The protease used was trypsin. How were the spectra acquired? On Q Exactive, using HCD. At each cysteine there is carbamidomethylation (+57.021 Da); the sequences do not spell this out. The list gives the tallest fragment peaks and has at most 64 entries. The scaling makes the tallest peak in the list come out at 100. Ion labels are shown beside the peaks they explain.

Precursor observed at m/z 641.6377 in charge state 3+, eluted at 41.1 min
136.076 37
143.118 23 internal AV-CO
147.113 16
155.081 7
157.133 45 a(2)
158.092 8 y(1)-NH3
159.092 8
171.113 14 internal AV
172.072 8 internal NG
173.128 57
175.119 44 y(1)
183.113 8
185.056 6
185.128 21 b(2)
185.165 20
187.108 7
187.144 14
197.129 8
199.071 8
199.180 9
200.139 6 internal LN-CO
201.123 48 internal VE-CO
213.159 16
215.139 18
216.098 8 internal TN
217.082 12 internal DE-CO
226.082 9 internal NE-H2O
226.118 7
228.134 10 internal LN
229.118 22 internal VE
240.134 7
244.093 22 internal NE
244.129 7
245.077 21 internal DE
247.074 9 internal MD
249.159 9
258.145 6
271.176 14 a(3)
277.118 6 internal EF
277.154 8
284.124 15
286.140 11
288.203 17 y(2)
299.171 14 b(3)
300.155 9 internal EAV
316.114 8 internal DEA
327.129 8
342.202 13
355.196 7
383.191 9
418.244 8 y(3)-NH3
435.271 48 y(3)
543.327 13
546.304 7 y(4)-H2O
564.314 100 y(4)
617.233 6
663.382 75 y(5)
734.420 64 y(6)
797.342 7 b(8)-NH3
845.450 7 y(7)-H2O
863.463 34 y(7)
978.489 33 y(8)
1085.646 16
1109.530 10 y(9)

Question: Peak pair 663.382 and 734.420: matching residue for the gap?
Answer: Measured gap 71.038 versus residue mass 71.037: a match to alanine (A).

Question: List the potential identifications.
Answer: ALNETNGNMDEAVEFLR [very high]

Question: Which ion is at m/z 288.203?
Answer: At m/z 288.203: y(2), corresponding to the last 2 residues (LR), charge 1+.